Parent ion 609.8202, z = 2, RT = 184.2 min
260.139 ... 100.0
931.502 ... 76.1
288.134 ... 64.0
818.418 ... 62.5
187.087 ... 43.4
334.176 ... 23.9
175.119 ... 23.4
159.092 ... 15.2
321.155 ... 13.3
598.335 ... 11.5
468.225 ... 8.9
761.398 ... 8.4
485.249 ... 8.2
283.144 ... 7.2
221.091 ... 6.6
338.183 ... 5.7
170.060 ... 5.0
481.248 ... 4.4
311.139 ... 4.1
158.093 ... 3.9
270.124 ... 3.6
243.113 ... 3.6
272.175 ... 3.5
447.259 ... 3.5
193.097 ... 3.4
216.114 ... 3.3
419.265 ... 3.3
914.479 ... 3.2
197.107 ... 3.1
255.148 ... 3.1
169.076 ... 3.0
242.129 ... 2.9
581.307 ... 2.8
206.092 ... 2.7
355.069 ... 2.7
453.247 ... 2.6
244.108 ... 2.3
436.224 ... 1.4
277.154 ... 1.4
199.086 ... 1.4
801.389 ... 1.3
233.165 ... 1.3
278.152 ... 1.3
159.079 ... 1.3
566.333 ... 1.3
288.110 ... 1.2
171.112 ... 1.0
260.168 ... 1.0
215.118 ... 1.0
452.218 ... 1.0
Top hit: TWLGYLFYR
Estimated probability: 0.99
Molecular formula: C62H83N13O13; Calculated mass: 1217.6233 Da; Precursor error: +2.1 ppm; Intensity explained: 82%; Bonds covered: 7 of 8; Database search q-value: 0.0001; Measured neutral mass: 1217.626 Da
Fragment matches:
260.14: a2
931.50: y7
288.13: b2
818.42: y6
334.18: internal LGY
175.12: y1
159.09: imm(W)
321.16: y2-NH3
598.34: y4
468.23: y3-NH3
761.40: y5
485.25: y3
283.14: internal FY-CO
221.09: internal GY
338.18: y2
311.14: internal FY
158.09: y1-NH3
270.12: b2-H2O
447.26: internal LGYL
193.10: internal GY-CO
914.48: y7-NH3
581.31: y4-NH3
277.15: internal YL
801.39: y6-NH3
171.11: internal LG

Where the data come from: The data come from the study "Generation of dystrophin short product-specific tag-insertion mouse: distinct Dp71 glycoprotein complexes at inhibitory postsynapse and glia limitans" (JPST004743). Organism(s): Mus musculus. Anti-HA immunoprecipitation of Dp71 complexes from adult mouse brain tissue; LC-MS/MS on a Q Exactive. Protein cleavage by trypsin. Spectra were recorded on Q Exactive using HCD fragmentation.